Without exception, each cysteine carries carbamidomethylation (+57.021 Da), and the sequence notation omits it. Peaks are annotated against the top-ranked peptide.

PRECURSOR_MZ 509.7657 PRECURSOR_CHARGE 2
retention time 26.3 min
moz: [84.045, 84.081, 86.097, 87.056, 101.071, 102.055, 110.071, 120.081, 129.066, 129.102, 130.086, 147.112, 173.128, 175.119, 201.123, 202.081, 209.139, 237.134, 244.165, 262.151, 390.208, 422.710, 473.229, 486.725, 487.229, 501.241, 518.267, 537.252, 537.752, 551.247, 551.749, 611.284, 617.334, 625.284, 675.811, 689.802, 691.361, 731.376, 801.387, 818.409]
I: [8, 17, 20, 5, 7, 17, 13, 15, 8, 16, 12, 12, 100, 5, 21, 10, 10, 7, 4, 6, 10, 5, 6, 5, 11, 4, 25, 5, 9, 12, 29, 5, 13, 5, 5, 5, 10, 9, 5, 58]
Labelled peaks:
175.12: y(1)
262.15: y(2)
390.21: y(3)
518.27: y(4)
617.33: y(5)
731.38: y(6)
818.41: y(7)
201.12: b(2)
501.24: y(4)-NH3
801.39: y(7)-NH3
173.13: a(2)
202.08: int SN
84.05: Imm-Q-NH3
86.10: Imm-L/I
87.06: Imm-N
101.07: Imm-Q
What it could be:
1) SISNVQQSR (confidence 99%)
PTMs: none; Molecular formula: C40H71N15O16; Theoretical neutral mass: 1017.5203 Da; Precursor error: -3.4 ppm; Matched intensity: 56%; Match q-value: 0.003

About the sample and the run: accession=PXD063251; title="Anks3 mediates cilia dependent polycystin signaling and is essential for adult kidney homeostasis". The material is from Mus musculus. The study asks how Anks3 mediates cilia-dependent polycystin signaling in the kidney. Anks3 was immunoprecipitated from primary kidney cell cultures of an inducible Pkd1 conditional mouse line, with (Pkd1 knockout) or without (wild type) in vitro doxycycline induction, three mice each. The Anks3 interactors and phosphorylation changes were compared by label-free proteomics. Experimental condition: strain: Pkd1 flox/flox; Pax8rtTA; TetOCre; material: primary kidney cell culture; extract: anti-Anks3 immunoprecipitate, 75 kDa gel band. Cleaved with trypsin. MS/MS acquired on Q Exactive Plus.